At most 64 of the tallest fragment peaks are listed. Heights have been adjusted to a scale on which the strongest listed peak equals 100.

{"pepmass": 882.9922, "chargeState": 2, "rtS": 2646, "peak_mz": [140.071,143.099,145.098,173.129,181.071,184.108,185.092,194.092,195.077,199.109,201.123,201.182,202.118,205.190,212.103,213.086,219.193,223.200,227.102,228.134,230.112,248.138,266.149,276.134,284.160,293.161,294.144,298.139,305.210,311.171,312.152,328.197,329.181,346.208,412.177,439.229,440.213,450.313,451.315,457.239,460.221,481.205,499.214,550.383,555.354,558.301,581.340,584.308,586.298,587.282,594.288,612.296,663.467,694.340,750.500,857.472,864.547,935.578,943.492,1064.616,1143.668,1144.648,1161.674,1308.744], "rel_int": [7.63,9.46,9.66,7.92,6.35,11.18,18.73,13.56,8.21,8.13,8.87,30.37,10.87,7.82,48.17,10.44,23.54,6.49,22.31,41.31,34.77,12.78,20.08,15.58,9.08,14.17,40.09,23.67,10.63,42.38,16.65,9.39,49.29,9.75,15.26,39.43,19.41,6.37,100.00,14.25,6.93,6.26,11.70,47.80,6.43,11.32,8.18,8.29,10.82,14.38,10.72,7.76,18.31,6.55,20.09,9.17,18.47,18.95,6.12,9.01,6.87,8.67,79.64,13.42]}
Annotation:
  451.315 y1 +K(itraq8)
  550.383 y2 +V
  663.467 y3 +L
  750.500 y4 +S
  864.547 y5 +N
  935.578 y6 +A
  1064.616 y7 +E
  1161.674 y8 +P
  581.340 y8^2
  1308.744 y9 +F
  230.112 b2 +QT
  329.181 b3 +V
  457.239 b4 +Q
  1143.668 y8-H2O
  1144.648 y8-NH3
  212.103 b2-H2O
  213.086 b2-NH3
  311.171 b3-H2O
  312.152 b3-NH3
  439.229 b4-H2O
  440.213 b4-NH3
  586.298 b5-H2O
  587.282 b5-NH3
  202.118 a2
  173.129 internal TV-CO
  199.109 internal PE-CO
  201.123 internal TV
  227.102 internal PE
  228.134 internal VQ
  248.138 internal QF-CO
  276.134 internal QF
  298.139 internal PEA
  499.214 internal PEANS
  612.296 internal PEANSL
  305.210 whole tag
Interpretation: QTVQFPEANSLVK(itraq8) [99%]
Modified residues: an iTRAQ 8-plex tag on K13
Monoisotopic mass: 1763.9725 Da
Precursor error: -1.5 ppm
Bond coverage: 11 of 12
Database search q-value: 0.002
Observed mass: 1763.970 Da
Stretches of unproven order: Q1-T2

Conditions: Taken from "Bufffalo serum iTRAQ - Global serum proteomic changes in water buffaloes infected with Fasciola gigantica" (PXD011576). Sample: Bos taurus. Experimental condition: material: serum; extract: abundant protein depletion (ProteoMiner), tryptic peptides. The protease used was trypsin. Mass spectrometer LTQ Orbitrap, fragmentation HCD.